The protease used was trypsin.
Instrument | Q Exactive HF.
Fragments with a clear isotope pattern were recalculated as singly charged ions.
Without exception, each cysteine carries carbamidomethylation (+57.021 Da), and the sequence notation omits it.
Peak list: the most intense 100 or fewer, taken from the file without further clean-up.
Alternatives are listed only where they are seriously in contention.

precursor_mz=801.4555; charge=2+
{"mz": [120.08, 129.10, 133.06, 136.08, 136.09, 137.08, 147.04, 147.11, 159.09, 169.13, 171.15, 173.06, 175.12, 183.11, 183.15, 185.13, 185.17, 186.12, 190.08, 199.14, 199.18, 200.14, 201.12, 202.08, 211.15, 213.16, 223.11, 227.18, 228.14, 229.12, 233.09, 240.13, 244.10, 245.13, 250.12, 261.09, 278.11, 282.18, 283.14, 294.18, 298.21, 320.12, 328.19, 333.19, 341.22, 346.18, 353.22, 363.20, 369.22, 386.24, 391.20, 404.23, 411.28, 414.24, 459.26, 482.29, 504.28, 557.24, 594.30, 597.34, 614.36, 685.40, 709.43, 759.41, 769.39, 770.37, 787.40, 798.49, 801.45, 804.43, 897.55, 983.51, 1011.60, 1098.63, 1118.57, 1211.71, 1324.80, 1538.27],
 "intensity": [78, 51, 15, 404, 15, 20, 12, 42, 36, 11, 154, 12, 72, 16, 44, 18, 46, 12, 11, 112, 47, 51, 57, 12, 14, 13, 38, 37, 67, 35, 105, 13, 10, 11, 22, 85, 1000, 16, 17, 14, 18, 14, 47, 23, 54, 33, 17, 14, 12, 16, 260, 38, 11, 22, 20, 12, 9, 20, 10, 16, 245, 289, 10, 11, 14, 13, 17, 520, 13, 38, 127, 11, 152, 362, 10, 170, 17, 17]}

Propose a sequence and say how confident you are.
YNILSNVIAPIAASR
ID confidence: almost certain
Lower-ranked matches: none in contention

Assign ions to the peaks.
136.08 is imm(Y); 137.08 is imm(Y) isotope; 175.12 is y1; 183.11 is internal LS-H2O; 183.15 is internal PI-CO; 185.13 is internal IA; 185.17 is internal VI-CO; 199.18 is internal IL-CO; 200.14 is internal NI-CO; 201.12 is internal LS; 202.08 is internal SN; 211.15 is internal PI; 213.16 is internal VI; 227.18 is internal IL; 228.14 is internal NI; 245.13 is y2-NH3; 250.12 is a2; 261.09 is b2-NH3; 278.11 is b2; 282.18 is internal IAP; 333.19 is y3; 341.22 is internal NIL; 353.22 is internal APIA; 363.20 is a3; 391.20 is b3; 404.23 is y4; 414.24 is internal LSNV; 504.28 is b4; 597.34 is y6-NH3; 614.36 is y6; 685.40 is y7; 787.40 is b7-NH3; 798.49 is y8; 804.43 is b7; 897.55 is y9; 1011.60 is y10; 1098.63 is y11; 1211.71 is y12; 1324.80 is y13